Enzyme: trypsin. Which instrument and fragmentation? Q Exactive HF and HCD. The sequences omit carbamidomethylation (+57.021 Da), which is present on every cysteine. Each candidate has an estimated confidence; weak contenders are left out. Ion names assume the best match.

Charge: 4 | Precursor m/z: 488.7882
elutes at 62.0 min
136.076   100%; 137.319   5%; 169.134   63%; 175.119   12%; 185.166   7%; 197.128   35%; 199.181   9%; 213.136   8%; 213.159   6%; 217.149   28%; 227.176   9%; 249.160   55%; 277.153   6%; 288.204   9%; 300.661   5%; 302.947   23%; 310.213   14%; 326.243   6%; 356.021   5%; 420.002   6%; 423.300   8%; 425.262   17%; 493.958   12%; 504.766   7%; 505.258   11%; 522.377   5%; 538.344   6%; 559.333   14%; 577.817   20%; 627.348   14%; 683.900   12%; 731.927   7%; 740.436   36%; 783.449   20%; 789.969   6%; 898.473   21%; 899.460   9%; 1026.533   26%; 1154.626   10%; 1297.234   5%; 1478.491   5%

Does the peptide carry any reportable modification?
No, there is none to report.

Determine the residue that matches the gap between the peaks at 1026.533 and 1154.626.
A gap of 128.093 fits lysine (K), residue mass 128.095.

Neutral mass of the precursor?
Multiplying (m/z − 1.00728) by 4 gives a neutral mass of 1951.124 Da.

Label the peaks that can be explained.
y1	175.119
y2	288.204
y3	425.262
y3²⁺	213.136
y4	538.344
y7	783.449
y8	898.473
y9	1026.533
y10	1154.626
y10²⁺	577.817
y11²⁺	627.348
y12²⁺	683.900
y13²⁺	740.436
y13³⁺	493.958
y14²⁺	789.969
y15³⁺	559.333
b2	277.153
y9-H2O²⁺	504.766
y9-NH3²⁺	505.258
y13-NH3²⁺	731.927
a2	249.160
internal-PV-CO	169.134
internal-VL-CO	185.166
internal-PV	197.128
internal-LL-CO	199.181
internal-VL	213.159
internal-LL	227.176
internal-PVL	310.213
internal-VLL	326.243
internal-PVLL	423.300
immonium Y	136.076

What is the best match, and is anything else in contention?
LYPVLLVKQDGSTIHIR, probability 0.99